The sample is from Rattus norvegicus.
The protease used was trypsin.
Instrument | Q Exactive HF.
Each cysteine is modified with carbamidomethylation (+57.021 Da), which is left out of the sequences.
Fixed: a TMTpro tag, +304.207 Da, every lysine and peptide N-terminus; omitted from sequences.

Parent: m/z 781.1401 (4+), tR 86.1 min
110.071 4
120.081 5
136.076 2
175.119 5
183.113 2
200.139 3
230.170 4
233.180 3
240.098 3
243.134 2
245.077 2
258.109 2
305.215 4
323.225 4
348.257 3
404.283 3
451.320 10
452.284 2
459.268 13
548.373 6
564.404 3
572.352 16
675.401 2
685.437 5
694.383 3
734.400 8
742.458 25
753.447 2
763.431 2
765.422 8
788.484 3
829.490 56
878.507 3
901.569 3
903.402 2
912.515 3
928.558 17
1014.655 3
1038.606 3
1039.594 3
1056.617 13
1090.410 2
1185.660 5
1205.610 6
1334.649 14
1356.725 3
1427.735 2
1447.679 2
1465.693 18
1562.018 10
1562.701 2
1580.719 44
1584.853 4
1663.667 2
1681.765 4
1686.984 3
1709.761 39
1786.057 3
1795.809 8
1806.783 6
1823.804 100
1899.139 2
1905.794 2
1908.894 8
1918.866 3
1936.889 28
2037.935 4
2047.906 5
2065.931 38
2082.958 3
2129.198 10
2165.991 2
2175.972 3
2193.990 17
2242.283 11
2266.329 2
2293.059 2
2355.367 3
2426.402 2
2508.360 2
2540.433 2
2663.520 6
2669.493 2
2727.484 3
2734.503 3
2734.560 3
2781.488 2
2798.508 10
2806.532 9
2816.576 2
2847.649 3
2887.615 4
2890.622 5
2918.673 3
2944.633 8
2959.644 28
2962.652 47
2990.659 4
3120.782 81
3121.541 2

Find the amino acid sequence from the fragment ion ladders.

The 4+ precursor at m/z 781.1401 corresponds to a neutral mass of 3120.531 Da.

y fragments, read from the C-terminus, starting with one water and one proton (19.018):
y1 175.119: +156.101 = R
y? 459.268: +284.149 = a gap, perhaps Q + R
y? 572.352: +113.084 = L/I
y? 685.437: +113.085 = L/I
y? 742.458: +57.021 = G
y? 829.490: +87.032 = S
y? 928.558: +99.068 = V
y? 1056.617: +128.059 = Q
y? 1185.660: +129.043 = E
MH+ - last y ion: 1935.88 = an open gap

b ions: N-terminus first, starting mass one proton (1.007):
b1 404.283: +403.276 = V with the terminal +304.21
b? 734.400: +330.117 = an open gap
b? 1205.610: +471.210 = an open gap
b? 1334.649: +129.039 = E
b? 1465.693: +131.044 = M
b? 1580.719: +115.026 = D
b? 1709.761: +129.042 = E
b? 1823.804: +114.043 = N
b? 1936.889: +113.085 = L/I
b? 2065.931: +129.042 = E
b? 2193.990: +128.059 = Q
b? 2293.059: +99.069 = V

So far the sequence reads V<gap 330.117><gap 471.210>EMDENLEQVSGLL<gap 284.149>R, with masses in place of the unread parts. Read L as L or I.

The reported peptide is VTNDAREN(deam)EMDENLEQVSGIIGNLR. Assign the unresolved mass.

330.117 = TND (calculated 330.118)
471.210 = AREN(deam) (calculated 471.208)
284.149 = GNL (calculated 284.148)
Peptide mass: 3120.532 Da (calculated).

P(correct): 95%
Ions assigned: y1 (175.119) | int EQ-18 (240.098) | int LE (243.134) | int EN(deam) (245.077) | int EQ (258.109) | cleaved tag (305.215) | b1 (404.283) | y4 (459.268) | y5 (572.352) | y6 (685.437) | b4 (734.400) | y7 (742.458) | y8 (829.490) | b13-18^2+ (903.402) | y9 (928.558) | y10-18 (1038.606) | y10-17 (1039.594) | y10 (1056.617) | y11 (1185.660) | b8 (1205.610) | b9 (1334.649) | b10-18 (1447.679) | b10 (1465.693) | b11-18 (1562.701) | b11 (1580.719) | a12 (1681.765) | b12 (1709.761) | a13 (1795.809) | b13-17 (1806.783) | b13 (1823.804) | a14 (1908.894) | b14-18 (1918.866) | b14 (1936.889) | a15 (2037.935) | b15-18 (2047.906) | b15 (2065.931) | a16 (2165.991) | b16-18 (2175.972) | b16 (2193.990) | b17 (2293.059) | precursor (3121.541)